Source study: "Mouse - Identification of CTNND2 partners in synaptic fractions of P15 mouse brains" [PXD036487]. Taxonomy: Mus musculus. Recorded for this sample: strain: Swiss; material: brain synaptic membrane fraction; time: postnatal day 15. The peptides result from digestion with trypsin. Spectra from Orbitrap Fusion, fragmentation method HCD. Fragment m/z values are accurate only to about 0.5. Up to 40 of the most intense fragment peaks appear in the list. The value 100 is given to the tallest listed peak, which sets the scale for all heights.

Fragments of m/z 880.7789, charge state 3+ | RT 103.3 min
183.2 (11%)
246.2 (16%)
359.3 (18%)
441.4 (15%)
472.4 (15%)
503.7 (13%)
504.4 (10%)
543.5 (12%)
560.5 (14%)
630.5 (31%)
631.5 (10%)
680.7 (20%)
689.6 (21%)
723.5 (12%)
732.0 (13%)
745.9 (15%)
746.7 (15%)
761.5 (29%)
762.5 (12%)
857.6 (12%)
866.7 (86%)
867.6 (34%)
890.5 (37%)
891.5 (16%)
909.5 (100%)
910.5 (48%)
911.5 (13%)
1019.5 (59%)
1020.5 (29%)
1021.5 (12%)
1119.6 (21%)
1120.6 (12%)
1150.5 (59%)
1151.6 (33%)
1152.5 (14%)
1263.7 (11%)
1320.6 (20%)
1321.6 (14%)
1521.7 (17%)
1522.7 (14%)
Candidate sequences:
1. ADAGRGNGPLPLGGSGLMEEMSALLAR (almost certain)
PTMs: none; Chemical formula: C110H186N34O37S2; Share of listed intensity explained: 80%; Bonds covered: 12 of 26; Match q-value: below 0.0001; Protein: Protein enabled homolog (Enah, Q03173); Taxon: Mus musculus; Observed mass: 2639.315 Da; Order not fixed by the main ion series: A1-L10, G13-G16, E20-M21, A26-R27
Ions assigned: 909.5 = b10 | 866.7 = y17++ | 1019.5 = y9 | 1150.5 = y10 | 910.5 = b10 M+1 | 890.5 = y8 | 1151.6 = y10 M+1 | 630.5 = y6 | 761.5 = y7 or y15++ | 1020.5 = y9 M+1 | 689.6 = b16++ | 1119.6 = b12 | 1320.6 = y12 or b15 | 359.3 = y3 | 1521.7 = y15 | 891.5 = y8 M+1 | 246.2 = y2 | 472.4 = y4 | 745.9 = b17++ | 1522.7 = y15 M+1 | 560.5 = b12++ | 503.7 = b11++ | 543.5 = y5 | 857.6 = y17-H2O++ or y26+++ | 1120.6 = b12 M+1 | 1263.7 = y11 | 631.5 = y6 M+1